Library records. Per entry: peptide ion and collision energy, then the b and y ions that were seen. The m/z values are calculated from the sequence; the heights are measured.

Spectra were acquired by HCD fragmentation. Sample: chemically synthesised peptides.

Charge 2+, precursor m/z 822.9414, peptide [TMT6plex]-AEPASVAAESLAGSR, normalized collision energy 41
175.119 35 y1
262.151 2 y2
301.207 82 b1
319.172 10 y3
390.210 10 y4
430.250 100 b2
503.294 8 y5
590.326 43 y6
598.340 16 b4
685.372 35 b5
719.368 6 y7
784.440 23 b6
790.405 14 y8
855.477 25 b7
861.442 25 y9
926.514 13 b8
960.511 11 y10
1047.543 15 y11
1055.557 8 b9
1118.580 11 y12
1142.589 10 b10
1215.633 96 y13
1255.673 1 b11
1344.675 12 y14

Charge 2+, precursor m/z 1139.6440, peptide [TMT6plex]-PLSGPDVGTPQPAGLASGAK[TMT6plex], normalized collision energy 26
376.276 31 y1
440.307 39 b2
447.313 11 y2
504.334 18 y3
527.339 42 b3
584.361 28 b4
591.366 29 y4
662.403 22 y5
775.488 7 y6
796.440 100 b6
832.509 21 y7
847.967 6 y16++
876.478 5 y17++
895.509 53 b7
952.530 17 b8
1000.599 54 y9
1053.578 68 b9
1225.710 58 y11
1278.689 31 b11
1326.758 7 y12
1383.779 20 y13
1446.779 5 b13
1482.848 20 y14
1751.949 5 y17

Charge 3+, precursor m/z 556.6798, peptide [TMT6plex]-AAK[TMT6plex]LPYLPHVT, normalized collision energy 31
110.071 3 imm. H
219.134 2 y2
356.193 1 y3
365.255 1 b3++
421.797 8 b4++
453.246 4 y4
551.855 50 b6++
608.397 100 b7++
656.923 3 b8++
725.453 5 b9++

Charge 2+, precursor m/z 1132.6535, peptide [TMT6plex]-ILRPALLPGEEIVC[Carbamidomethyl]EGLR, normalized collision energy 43
175.119 89 y1
343.254 100 b1
345.224 71 y3
456.338 56 b2
474.267 13 y4
612.439 26 b3
645.411 42 b10++
709.932 61 b11++
733.366 11 y6
766.474 14 b12++
846.450 16 y7
893.613 18 b6
975.493 16 y8
1006.697 16 b7
1258.610 46 y11
1289.814 13 b10
1418.857 24 b11
1652.868 31 y15

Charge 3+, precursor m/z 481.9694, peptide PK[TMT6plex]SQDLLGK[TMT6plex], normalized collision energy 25
228.163 1 b2++
271.679 2 b3++
273.694 3 y3++
335.708 10 b4++
376.276 25 y1
393.221 53 b5++
433.297 100 y2
449.763 40 b6++
451.779 1 y6++
455.318 10 b2
506.305 15 b7++
534.816 3 b8++
542.350 4 b3
546.381 63 y3
659.465 13 y4
670.409 5 b4
774.492 13 y5
785.435 7 b5
898.520 4 b6

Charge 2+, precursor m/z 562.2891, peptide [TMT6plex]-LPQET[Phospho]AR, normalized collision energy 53
175.119 95 y1
246.156 35 y2
343.254 100 b1
440.307 8 b2
568.366 16 b3
697.408 3 b4

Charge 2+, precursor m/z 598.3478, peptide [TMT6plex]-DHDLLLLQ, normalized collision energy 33
147.076 28 y1
260.160 26 y2
345.197 1 b1
355.687 76 b4++
373.245 2 y3
412.229 100 b5++
468.771 23 b6++
482.256 3 b2
597.283 15 b3
710.367 24 b4
823.451 45 b5
936.535 30 b6
1049.619 6 b7

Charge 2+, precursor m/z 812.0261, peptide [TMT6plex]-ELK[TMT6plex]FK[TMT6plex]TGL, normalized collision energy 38
359.213 64 b1
472.297 24 b2
576.381 19 y6++
632.923 51 y7++
647.429 40 y4
667.444 100 b5++
717.968 43 b6++
746.479 29 b7++
794.497 58 y5
829.555 78 b3
976.623 34 b4
1151.755 21 y6
1264.839 27 y7

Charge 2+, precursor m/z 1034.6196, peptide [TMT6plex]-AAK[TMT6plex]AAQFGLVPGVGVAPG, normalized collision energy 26
173.092 13 y2
244.129 7 y3
653.362 61 y8
658.908 15 b9++
708.442 100 b10++
729.502 1 b3
752.430 4 y9
756.969 1 b11++
785.479 10 b12++
800.539 1 b4
835.014 38 b13++
863.524 24 b14++
871.577 1 b5
913.059 53 b15++
948.577 96 b16++
999.635 3 b6
1146.703 4 b7
1203.725 1 b8
1316.809 11 b9
1415.877 66 b10
1825.110 1 b15